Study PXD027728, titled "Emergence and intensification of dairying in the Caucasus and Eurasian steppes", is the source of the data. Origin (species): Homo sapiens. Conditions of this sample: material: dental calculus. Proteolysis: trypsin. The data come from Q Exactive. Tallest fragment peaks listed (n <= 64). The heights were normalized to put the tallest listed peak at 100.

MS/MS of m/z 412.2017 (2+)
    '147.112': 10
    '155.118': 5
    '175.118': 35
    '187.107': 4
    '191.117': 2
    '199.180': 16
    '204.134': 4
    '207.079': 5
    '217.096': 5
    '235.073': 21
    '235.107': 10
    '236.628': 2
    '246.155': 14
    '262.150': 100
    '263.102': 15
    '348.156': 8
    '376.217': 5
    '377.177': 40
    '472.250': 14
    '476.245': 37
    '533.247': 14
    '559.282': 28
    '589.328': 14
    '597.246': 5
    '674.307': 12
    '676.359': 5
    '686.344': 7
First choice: M(+15.99)SLVN(+0.98)SR
How sure: 99%
Chemical formula: C32H58N10O13S
Error: -2.1 ppm
Explained intensity: 61%
Annotated peaks: 262.150: y2, 377.177: y3, 476.245: y4, 175.118: y1, 235.073: b2, 589.328: y5, 348.156: b3, 207.079: a2, 676.359: y6